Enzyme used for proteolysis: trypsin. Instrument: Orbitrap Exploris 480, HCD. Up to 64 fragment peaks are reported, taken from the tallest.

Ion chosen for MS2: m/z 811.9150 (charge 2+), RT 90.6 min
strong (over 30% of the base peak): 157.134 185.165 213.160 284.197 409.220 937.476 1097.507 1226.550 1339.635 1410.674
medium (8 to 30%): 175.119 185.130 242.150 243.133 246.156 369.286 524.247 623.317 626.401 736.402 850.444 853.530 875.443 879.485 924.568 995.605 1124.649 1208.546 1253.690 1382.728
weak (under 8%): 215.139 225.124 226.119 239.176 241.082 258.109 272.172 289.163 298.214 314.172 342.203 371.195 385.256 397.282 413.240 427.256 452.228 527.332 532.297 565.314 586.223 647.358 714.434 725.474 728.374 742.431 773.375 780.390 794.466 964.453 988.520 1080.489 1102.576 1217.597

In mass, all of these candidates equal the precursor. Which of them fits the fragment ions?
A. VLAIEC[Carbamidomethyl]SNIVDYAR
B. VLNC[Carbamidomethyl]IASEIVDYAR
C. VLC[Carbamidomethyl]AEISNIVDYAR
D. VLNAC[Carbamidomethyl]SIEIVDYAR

Chosen: A (VLAIEC[Carbamidomethyl]SNIVDYAR). Compare the matched b and y ions: 15 for A, 8 for B, 11 for C and 8 for D.

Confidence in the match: very strong, 99%
Annotation:
b2	213.16
y10	1226.55
b3	284.20
y9	1097.51
a2	185.17
y12	1410.67
y3	409.22
y8	937.48
y11	1339.64
internal LA-CO	157.13
y5	623.32
y1	175.12
internal LA	185.13
y4	524.25
y7	850.44
y10-H2O	1208.55
y6	736.40
a4	369.29
internal IE	243.13
y2	246.16
internal AIE	314.17
internal IE-CO	215.14
y9-NH3	1080.49
b4	397.28
internal LAIE	427.26
internal IE-H2O	225.12
internal LAI	298.21
Another precursor seems to contribute: IQEEEAAQVVAALPR (2+), giving b2 242.15, y2 272.17, b3 371.20, y3 385.26, y5 527.33, y6 626.40, y8 853.53, y9 924.57, y10 995.61, y11 1124.65, y12 1253.69, y13 1382.73